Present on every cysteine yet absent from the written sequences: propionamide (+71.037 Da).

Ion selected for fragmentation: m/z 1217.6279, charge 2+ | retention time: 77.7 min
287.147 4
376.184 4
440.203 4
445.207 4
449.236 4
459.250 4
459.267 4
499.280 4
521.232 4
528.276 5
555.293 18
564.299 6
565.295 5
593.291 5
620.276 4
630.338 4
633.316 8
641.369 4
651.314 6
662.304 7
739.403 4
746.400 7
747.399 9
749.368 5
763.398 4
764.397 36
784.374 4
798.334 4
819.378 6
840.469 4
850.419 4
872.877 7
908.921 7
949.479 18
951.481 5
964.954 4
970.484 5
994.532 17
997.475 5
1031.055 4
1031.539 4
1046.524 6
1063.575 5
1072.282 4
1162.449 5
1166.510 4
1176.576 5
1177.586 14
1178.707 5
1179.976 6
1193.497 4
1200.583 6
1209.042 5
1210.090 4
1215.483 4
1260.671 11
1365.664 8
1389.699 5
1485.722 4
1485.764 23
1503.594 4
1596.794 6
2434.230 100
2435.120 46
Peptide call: SICYLLGQPEPPAPGTALPAPDR
ID confidence: 90%
Other contenders: none
Modifications: only the fixed ones; Monoisotopic mass: 2433.2362 Da; Error: +2.1 ppm; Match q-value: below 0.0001; Protein match: E3 ubiquitin-protein ligase RNF123 (RNF123, Q5XPI4); Position in protein: 1185-1207; Protein's organism: Homo sapiens; Observed mass: 2433.241 Da; Order not shown by the fragments: S1-L5, G7-Q8, P11-A13, P14-G15, A17-L18, P19-R23
Ions assigned:
  2434.23 parent
  764.40 b6
  1485.76 y15
  949.48 b8
  555.29 y5
  994.53 y10
  633.32 b5-H2O
  746.40 b6-H2O
  1596.79 y16-NH3
  1046.52 b9
  651.31 b5
  630.34 y13++
  739.40 y7
  840.47 y8

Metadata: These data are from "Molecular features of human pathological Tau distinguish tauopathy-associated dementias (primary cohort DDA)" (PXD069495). Sample: Homo sapiens. The sample: material: cerebral cortex; clinical group: chronic traumatic encephalopathy; extract: sarkosyl-insoluble fraction. Peptides were produced with trypsin as the protease. Instrument: timsTOF Pro.